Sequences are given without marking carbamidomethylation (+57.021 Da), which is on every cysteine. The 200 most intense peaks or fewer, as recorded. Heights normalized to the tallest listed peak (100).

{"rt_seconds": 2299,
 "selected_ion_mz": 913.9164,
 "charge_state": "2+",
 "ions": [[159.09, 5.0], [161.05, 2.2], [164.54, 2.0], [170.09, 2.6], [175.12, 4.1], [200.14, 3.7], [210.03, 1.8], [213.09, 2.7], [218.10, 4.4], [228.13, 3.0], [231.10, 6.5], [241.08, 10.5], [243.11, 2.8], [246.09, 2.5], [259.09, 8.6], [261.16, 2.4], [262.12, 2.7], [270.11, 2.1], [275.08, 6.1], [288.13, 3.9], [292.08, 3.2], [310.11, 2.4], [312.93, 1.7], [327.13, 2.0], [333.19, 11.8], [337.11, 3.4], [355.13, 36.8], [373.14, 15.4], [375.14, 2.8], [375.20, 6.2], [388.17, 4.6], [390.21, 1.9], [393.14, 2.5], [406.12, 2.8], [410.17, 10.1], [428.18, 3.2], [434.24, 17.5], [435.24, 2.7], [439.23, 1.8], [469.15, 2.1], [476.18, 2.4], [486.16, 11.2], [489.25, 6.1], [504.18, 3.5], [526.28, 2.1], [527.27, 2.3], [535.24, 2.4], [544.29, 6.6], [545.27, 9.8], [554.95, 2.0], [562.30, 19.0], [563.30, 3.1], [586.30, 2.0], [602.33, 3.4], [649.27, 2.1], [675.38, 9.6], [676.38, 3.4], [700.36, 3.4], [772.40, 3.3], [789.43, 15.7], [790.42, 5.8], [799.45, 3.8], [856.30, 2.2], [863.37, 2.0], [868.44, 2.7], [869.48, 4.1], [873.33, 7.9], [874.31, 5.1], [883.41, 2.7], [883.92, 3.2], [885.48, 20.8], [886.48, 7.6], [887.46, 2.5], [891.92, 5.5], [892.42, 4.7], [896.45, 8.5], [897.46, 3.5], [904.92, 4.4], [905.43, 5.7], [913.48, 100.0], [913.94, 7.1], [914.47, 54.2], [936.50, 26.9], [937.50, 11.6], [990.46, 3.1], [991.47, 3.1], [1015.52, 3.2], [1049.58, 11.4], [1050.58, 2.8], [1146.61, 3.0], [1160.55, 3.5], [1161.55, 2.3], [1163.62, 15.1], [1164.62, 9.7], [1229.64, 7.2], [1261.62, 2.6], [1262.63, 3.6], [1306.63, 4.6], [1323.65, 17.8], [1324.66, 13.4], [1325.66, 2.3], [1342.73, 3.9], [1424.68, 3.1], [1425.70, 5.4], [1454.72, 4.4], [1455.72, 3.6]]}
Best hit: EENMCNLFNIQTWK, 99%
Modifications: only the fixed ones; Elemental formula: C79H119N21O25S2; Calculated monoisotopic mass: 1825.8127 Da; Share of listed intensity explained: 52%; Cleavages seen: 11 of 13; Precursor neutral mass: 1825.818 Da
Explained peaks: Imm-W = 159.09 | internal NL-CO = 200.14 | internal NM-CO = 218.10 | internal NL = 228.13 | a2 = 231.10 | b2-H2O = 241.08 | internal NM = 246.09 | b2 = 259.09 | internal FN = 262.12 | internal CN = 275.08 | internal MC = 292.08 | y2 = 333.19 | b3-H2O = 355.13 | b3 = 373.14 | internal ENM = 375.14 | internal NLF = 375.20 | internal CNL = 388.17 | internal NMC = 406.12 | y3 = 434.24 | y3 M+1 = 435.24 | b4-H2O = 486.16 | internal NLFN = 489.25 | b4 = 504.18 | y4-H2O = 544.29 | y4-NH3 = 545.27 | y4 = 562.30 | y4 M+1 = 563.30 | y5 = 675.38 | y5 M+1 = 676.38 | y6-NH3 = 772.40 | y6 = 789.43 | b7-H2O = 873.33 | b7-NH3 = 874.31 | prec-H2O^2 = 904.92 | prec-H2O^2 M+1 = 905.43 | y7 = 936.50 | y7 M+1 = 937.50 | y8 = 1049.58 | y8 M+1 = 1050.58 | y9-NH3 = 1146.61 | y9 = 1163.62 | y9 M+1 = 1164.62 | y10-NH3 = 1306.63 | y10 = 1323.65 | y10 M+1 = 1324.66 | y10 M+2 = 1325.66 | y11 = 1454.72 | y11 M+1 = 1455.72

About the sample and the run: Sample conditions: organism: Plasmodium falciparum; strain: NF54; extract: streptavidin pull-down of biotinylated proteins; method: nanoLC-MS/MS Orbitrap Exploris 480 DDA positive mode. For digestion, trypsin was used. Fragmentation type: HCD.